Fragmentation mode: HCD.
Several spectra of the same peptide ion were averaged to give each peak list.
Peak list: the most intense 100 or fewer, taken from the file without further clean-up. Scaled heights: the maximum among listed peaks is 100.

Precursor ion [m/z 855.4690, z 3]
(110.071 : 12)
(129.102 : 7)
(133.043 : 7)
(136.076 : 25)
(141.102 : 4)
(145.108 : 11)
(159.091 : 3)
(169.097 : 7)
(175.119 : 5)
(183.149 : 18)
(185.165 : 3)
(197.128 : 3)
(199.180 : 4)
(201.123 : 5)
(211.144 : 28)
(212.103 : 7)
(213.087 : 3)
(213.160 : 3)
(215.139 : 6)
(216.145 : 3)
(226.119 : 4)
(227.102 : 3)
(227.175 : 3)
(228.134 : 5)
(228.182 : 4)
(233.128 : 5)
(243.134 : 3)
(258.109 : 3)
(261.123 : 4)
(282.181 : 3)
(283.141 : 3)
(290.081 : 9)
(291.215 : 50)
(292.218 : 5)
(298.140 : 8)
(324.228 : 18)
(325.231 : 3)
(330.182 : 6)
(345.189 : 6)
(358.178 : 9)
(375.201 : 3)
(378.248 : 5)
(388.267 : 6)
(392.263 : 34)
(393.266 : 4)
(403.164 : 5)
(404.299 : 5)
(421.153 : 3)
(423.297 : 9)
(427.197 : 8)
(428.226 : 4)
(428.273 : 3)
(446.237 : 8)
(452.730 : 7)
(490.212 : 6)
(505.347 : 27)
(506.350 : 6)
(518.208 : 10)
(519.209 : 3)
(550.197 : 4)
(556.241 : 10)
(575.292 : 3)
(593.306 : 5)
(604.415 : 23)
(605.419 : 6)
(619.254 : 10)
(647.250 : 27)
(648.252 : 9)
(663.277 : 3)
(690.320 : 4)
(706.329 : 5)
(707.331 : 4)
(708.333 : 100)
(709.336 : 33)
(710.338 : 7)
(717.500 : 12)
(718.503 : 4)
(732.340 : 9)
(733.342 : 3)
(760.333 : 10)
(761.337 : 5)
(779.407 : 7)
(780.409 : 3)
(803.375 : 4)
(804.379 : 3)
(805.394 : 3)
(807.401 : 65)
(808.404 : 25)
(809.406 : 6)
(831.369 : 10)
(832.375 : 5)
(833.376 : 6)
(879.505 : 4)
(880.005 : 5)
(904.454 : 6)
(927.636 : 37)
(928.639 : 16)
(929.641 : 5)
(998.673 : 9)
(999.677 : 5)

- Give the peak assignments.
  291.215 -> y1 +K[iTRAQ4plex], 392.263 -> y2 +T, 505.347 -> y3 +L, 604.415 -> y4 +V, 717.500 -> y5 +I, 927.636 -> y7 +PL, 998.673 -> y8 +A, 879.505 -> y14^2, 216.145 -> b1 +[iTRAQ4plex]-A, 345.189 -> b2 +E, 446.237 -> b3 +T, 593.306 -> b4 +F, 708.333 -> b5 +D, 807.401 -> b6 +V, 904.454 -> b7 +P, 428.226 -> b3-H2O, 575.292 -> b4-H2O, 690.320 -> b5-H2O, 779.407 -> a6, 141.102 -> int(AP-CO), 169.097 -> int(AP), 183.149 -> int(PL-CO), 185.165 -> int(IV-CO), 197.128 -> int(VP), 199.180 -> int(LI-CO), 211.144 -> int(PL), 213.160 -> int(IV), 215.139 -> int(LT), 227.175 -> int(LI), 233.128 -> int(PY-CO), 243.134 -> int(EL), 261.123 -> int(PY), 282.181 -> int(LAP), 290.081 -> int(C[Carbamidomethyl]E), 324.228 -> int(PLI), 358.178 -> int(PPY), 403.164 -> int(C[Carbamidomethyl]EL), 421.153 -> int(PYC[Carbamidomethyl]), 423.297 -> int(PLIV), 518.208 -> int(PPYC[Carbamidomethyl]), 550.197 -> int(PYC[Carbamidomethyl]E), 647.250 -> int(PPYC[Carbamidomethyl]E), 663.277 -> int(PYC[Carbamidomethyl]EL), 760.333 -> int(PPYC[Carbamidomethyl]EL), 133.043 -> imm. C(cam), 136.076 -> imm. Y, 145.108 -> tag ion, 292.218 -> y1 iso1, 325.231 -> int(PLI) iso1, 393.266 -> y2 iso1, 506.350 -> y3 iso1, 519.209 -> int(PPYC[Carbamidomethyl]) iso1, 605.419 -> y4 iso1, 648.252 -> int(PPYC[Carbamidomethyl]E) iso1, 709.336 -> b5 iso1, 710.338 -> b5 iso2, 718.503 -> y5 iso1, 761.337 -> int(PPYC[Carbamidomethyl]EL) iso1, 780.409 -> a6 iso1, 808.404 -> b6 iso1, 809.406 -> b6 iso2, 880.005 -> y14^2 iso1, 928.639 -> y7 iso1, 929.641 -> y7 iso2, 999.677 -> y8 iso1

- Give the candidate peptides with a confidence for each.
  [iTRAQ4plex]-AETFDVPPYC[Carbamidomethyl]ELAPLIVLTK[iTRAQ4plex]
Match confidence: almost certain
Next best: none

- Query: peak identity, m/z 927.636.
  The ion observed at m/z 927.636 is y7. It represents the last 7 residues (PLIVLTK), charge 1+.

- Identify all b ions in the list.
  b1, b2, b3, b4, b5, b6 and b7.

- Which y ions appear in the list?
  y1, y2, y3, y4, y5, y7, y8 and y14.